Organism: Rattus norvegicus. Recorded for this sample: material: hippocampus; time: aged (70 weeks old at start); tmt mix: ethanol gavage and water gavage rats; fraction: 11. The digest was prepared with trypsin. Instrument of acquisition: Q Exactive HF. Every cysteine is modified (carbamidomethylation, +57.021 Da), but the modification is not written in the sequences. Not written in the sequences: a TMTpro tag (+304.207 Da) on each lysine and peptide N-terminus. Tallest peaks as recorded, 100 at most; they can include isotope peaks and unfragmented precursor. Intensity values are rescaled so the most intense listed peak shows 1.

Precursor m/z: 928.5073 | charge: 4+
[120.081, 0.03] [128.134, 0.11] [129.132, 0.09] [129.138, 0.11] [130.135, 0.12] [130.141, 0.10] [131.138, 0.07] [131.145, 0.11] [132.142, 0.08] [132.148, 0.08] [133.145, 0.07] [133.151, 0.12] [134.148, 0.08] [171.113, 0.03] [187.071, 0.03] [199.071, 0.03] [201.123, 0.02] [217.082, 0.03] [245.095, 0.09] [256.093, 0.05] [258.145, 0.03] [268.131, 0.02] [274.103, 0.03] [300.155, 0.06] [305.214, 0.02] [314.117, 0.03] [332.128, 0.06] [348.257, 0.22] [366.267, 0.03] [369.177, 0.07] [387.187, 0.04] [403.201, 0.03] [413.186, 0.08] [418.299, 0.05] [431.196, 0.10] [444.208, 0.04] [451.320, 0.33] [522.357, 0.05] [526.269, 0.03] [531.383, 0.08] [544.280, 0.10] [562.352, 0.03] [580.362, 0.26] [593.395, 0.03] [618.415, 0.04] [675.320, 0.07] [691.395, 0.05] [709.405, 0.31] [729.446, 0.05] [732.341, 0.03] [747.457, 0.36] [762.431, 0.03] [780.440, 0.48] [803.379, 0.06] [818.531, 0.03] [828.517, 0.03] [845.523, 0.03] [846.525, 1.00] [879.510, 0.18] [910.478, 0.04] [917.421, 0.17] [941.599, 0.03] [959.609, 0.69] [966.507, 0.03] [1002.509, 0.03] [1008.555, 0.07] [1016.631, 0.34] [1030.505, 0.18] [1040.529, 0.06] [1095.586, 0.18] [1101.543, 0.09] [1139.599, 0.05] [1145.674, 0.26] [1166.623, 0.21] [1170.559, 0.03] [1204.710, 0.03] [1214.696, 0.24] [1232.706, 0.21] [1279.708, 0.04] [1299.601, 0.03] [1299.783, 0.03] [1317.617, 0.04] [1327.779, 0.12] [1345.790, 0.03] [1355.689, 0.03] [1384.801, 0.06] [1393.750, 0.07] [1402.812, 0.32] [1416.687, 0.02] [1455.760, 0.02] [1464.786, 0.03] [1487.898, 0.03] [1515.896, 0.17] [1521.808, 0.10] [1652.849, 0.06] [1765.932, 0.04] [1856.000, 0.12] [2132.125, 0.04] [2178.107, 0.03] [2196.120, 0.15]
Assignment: LISEVIGESLGIPM(+15.99)SVLMGANIASEVAEEK
Estimated probability: 95%
Calculated monoisotopic mass: 3710.0019 Da
Bond coverage: 26 of 29
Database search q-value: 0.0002
From protein: Glycerol-3-phosphate dehydrogenase [NAD(+)], cytoplasmic (Gpd1, O35077)
Location: 131-160
Observed mass: 3710.000 Da
Matched peaks:
  451.320 y(1)
  580.362 y(2)
  709.405 y(3)
  780.440 y(4)
  879.510 y(5)
  1008.555 y(6)
  1095.586 y(7)
  1166.623 y(8)
  1279.708 y(9)
  1393.750 y(10)
  1464.786 y(11)
  1521.808 y(12)
  1652.849 y(13)
  1765.932 y(14)
  2196.120 y(18)
  418.299 b(1)
  531.383 b(2)
  618.415 b(3)
  747.457 b(4)
  846.525 b(5)
  959.609 b(6)
  1016.631 b(7)
  1145.674 b(8)
  1232.706 b(9)
  1345.790 b(10)
  1402.812 b(11)
  1515.896 b(12)
  562.352 y(2)-H2O
  691.395 y(3)-H2O
  762.431 y(4)-H2O
  2132.125 y(18)-CH4SO
  2178.107 y(18)-H2O
  729.446 b(4)-H2O
  828.517 b(5)-H2O
  941.599 b(6)-H2O
  1214.696 b(9)-H2O
  1327.779 b(10)-H2O
  1384.801 b(11)-H2O
  818.531 a(5)
  1204.710 a(9)
  1487.898 a(12)
  1856.000 precursor++
  171.113 int IG
  187.071 int GE
  199.071 int SE-H2O
  201.123 int IS
  217.082 int SE
  245.095 int PM(+15.99)
  256.093 int GES-H2O
  258.145 int SLG
  274.103 int GES
  300.155 int IGE
  314.117 int PM(+15.99)S-H2O
  332.128 int PM(+15.99)S
  387.187 int IGES
  431.196 int PM(+15.99)SV
  544.280 int PM(+15.99)SVL
  675.320 int PM(+15.99)SVLM
  305.214 intact tag
  128.134 tag reporter
  129.132 tag reporter
  129.138 tag reporter
  130.135 tag reporter
  130.141 tag reporter
  131.138 tag reporter
  131.145 tag reporter
  132.142 tag reporter
  132.148 tag reporter
  133.145 tag reporter
  133.151 tag reporter
  134.148 tag reporter